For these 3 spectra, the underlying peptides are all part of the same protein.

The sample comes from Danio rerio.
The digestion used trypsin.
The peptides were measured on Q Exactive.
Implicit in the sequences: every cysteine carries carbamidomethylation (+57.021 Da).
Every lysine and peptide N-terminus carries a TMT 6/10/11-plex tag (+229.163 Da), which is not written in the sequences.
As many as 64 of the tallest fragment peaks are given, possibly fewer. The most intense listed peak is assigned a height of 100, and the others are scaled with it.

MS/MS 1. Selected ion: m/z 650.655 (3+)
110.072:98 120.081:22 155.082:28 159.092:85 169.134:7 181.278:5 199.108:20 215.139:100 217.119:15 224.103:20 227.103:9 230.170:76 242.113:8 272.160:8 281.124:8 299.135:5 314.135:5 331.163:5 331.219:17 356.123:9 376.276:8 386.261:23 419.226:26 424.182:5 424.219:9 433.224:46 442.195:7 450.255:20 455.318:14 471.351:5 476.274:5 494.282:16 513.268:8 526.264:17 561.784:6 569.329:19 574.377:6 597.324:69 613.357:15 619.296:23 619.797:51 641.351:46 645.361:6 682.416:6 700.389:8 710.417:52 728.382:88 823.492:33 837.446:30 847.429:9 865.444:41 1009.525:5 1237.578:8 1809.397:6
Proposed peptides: {"TYFSHWADLSPGSGPV": 0.99}
Fragment annotation:
immonium H	110.072
immonium F	120.081
internal-PG	155.082
immonium W	159.092
y2	215.139
internal-SPG-H2O	224.103
tag ion	230.170
internal-SPG	242.113
y3	272.160
internal-PGSG	299.135
b1	331.219
b5-H2O^2	424.219
b5^2	433.224
b2-H2O	476.274
b2	494.282
y6	513.268
b6^2	526.264
b7^2	561.784
a3	613.357
b8^2	619.296
b3	641.351
a4	700.389
b4	728.382
a5	837.446
b5-H2O	847.429
b5	865.444
b8	1237.578

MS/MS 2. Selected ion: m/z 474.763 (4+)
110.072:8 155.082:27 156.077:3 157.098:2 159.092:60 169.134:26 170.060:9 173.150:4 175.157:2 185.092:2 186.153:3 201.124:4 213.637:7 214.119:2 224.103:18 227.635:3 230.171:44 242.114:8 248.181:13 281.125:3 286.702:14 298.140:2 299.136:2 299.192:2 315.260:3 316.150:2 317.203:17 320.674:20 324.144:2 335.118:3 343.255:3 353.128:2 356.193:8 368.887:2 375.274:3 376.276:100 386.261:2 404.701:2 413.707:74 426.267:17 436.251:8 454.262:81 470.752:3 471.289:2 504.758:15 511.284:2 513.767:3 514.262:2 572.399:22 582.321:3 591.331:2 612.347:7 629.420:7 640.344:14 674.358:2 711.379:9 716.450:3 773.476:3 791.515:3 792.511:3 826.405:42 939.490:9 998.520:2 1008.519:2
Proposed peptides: {"SHWADLSPGSGPVK": 0.99}
Fragment annotation:
immonium H	110.072
internal-PG	155.082
internal-SP-CO	157.098
immonium W	159.092
internal-SP	185.092
internal-LS	201.124
internal-SPG-H2O	224.103
b2^2	227.635
tag ion	230.171
internal-SPG	242.114
y3^2	286.702
internal-DLS-H2O	298.140
internal-PGSG	299.136
internal-DLS	316.150
b1	317.203
b3^2	320.674
internal-HW	324.144
b4^2	356.193
y1	376.276
b5-H2O^2	404.701
b5^2	413.707
a2	426.267
b2-H2O	436.251
b2	454.262
b7-H2O^2	504.758
b7^2	513.767
y3	572.399
a3	612.347
y4	629.420
b3	640.344
b4	711.379
y5	716.450
y6	773.476
b5	826.405
b6	939.490
b7-H2O	1008.519

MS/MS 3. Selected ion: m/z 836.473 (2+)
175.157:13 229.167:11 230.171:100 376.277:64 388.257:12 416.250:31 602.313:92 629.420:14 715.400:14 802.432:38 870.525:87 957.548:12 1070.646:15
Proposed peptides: {"WADLSPGSGPVK": 0.99}
Fragment annotation:
tag ion	230.171
y1	376.277
a1	388.257
b1	416.250
b3	602.313
y4	629.420
b4	715.400
b5	802.432
y7	870.525
y9	1070.646

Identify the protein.
Hemoglobin subunit alpha (hbaa1, Q90487).

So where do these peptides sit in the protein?
TYFSHWADLSPGSGPV (42-57), SHWADLSPGSGPVK (45-58), WADLSPGSGPVK (47-58).

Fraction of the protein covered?
Sequence coverage: 17/143 residues, 12%.